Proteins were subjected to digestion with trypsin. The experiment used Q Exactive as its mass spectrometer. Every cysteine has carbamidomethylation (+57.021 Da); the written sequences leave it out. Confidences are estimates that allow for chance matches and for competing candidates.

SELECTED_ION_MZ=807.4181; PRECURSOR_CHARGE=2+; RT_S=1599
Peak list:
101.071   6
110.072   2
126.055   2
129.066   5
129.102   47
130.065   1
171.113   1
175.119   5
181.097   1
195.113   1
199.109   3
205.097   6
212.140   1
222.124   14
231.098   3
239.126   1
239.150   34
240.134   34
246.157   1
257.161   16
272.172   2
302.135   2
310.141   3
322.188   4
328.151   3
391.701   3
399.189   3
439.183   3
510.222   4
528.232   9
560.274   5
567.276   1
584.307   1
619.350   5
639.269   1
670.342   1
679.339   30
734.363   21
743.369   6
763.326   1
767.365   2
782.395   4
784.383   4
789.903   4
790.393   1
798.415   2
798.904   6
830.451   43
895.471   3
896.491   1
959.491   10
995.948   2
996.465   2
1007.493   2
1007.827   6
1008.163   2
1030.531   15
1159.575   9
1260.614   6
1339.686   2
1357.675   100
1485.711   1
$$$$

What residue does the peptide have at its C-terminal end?
R, arginine.

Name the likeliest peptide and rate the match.
KQPTEAEPNPSLFR
Confidence: confident

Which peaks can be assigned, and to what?
175.12 y1 +R; 322.19 y2 +F; 619.35 y5 +PSL; 830.45 y7 +PN; 959.49 y8 +E; 1030.53 y9 +A; 1159.58 y10 +E; 1260.61 y11 +T; 1357.68 y12 +P; 679.34 y12 2+; 743.37 y13 2+ +Q; 257.16 b2 +KQ; 584.31 b5 +PTE; 784.38 b7 +AE; 734.36 y13-H2O 2+; 239.15 b2-H2O; 240.13 b2-NH3; 567.28 b5-NH3; 798.42 p-H2O 2+; 798.90 p-NH3 2+; 171.11 PT-CO internal; 181.10 PT-H2O internal; 199.11 PT internal; 231.10 TE internal; 302.14 TEA internal; 310.14 PTE-H2O internal; 328.15 PTE internal; 399.19 PTEA internal; 528.23 PTEAE internal; 101.07 immonium Q